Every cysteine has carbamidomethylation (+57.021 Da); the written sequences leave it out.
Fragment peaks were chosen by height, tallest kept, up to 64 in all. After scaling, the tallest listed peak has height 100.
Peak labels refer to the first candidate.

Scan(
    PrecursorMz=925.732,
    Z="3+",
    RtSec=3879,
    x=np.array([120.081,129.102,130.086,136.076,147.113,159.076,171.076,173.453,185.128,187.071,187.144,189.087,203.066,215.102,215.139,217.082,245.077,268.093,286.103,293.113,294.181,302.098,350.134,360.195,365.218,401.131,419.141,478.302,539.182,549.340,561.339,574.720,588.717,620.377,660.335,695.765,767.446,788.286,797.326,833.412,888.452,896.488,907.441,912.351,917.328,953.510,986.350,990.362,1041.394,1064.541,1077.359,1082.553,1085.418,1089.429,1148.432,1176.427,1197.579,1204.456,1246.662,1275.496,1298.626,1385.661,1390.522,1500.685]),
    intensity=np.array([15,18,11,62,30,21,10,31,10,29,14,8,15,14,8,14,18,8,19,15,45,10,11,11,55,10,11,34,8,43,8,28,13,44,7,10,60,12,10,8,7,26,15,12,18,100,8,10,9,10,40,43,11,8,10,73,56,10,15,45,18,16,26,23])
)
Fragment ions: 147.113 = y1 +K | 294.181 = y2 +F | 365.218 = y3 +A | 478.302 = y4 +L | 549.340 = y5 +A | 620.377 = y6 +A | 767.446 = y7 +F | 896.488 = y8 +E | 953.510 = y9 +G | 1082.553 = y10 +E | 1197.579 = y11 +D | 1298.626 = y12 +T | 1385.661 = y13 +S | 1500.685 = y14 +D | 187.071 = b2 +GE | 350.134 = b3 +Y | 788.286 = b7 | 917.328 = b8 +E | 1077.359 = b9 +C | 539.182 = b9^2 | 1176.427 = b10 +V | 588.717 = b10^2 | 1275.496 = b11 +V | 1390.522 = b12 +D | 695.765 = b12^2 | 129.102 = y1-H2O | 130.086 = y1-NH3 | 1064.541 = y10-H2O | 159.076 = a2 | 1148.432 = a10 | 171.076 = internal ST-H2O | 185.128 = internal AL | 189.087 = internal ST | 203.066 = internal DS | 215.102 = internal VD | 217.082 = internal TD | 245.077 = internal ED | 293.113 = internal EY | 302.098 = internal EDG | 419.141 = internal DSTD | 120.081 = Imm-F | 136.076 = Imm-Y
Proposed peptide: GEYEDGHECVVDSTDEGEFAALAFK [0.99]
Modified residues: only the fixed ones
Molecular formula: C119H171N29O46S
Calculated monoisotopic mass: 2774.1654 Da
Intensity explained: 81%
Bonds covered: 20 of 24
Source protein: Elongation factor G (fusA, A0AA86AJA1)
Position in protein: 291-315
Protein's organism: Sulfurospirillum multivorans
Measured neutral mass: 2774.174 Da

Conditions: The study's record names Sulfurospirillum multivorans and Sulfurospirillum cavolei NBRC 109482. The proteins underwent trypsin digestion. Instrument: Orbitrap Fusion (fragmentation by HCD).